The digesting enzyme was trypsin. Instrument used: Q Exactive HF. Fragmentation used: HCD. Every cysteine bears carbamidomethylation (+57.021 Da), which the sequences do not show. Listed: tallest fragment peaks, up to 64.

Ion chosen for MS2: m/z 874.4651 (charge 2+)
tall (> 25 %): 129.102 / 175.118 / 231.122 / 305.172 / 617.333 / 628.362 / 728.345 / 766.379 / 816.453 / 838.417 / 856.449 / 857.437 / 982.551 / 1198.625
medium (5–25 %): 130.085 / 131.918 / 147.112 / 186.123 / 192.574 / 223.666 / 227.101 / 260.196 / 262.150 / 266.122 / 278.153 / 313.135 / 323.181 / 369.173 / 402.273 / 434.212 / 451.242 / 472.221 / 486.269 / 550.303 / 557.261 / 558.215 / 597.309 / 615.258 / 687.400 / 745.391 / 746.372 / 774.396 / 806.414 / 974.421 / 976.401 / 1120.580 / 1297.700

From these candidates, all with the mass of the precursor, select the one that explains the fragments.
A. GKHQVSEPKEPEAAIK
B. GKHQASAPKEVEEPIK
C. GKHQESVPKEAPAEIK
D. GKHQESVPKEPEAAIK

Best fit: A
b and y ions matched in the spectrum: 13 for A, 7 for B, 10 for C and 11 for D.

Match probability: 99%
Marked peaks: 628.362: y6+; 982.551: y9+; 129.102: y1-H2O+; 766.379: b7+; 1198.625: y11+; 305.172: b3-H2O+; 147.112: y1+; 186.123: b2+; 550.303: b5+; 1297.700: y12+; 323.181: b3+; 451.242: b4+; 402.273: y4+; 369.173: int. PEAA; 1120.580: b10+; 434.212: b4-NH3+; 260.196: y2+; 130.085: y1-NH3+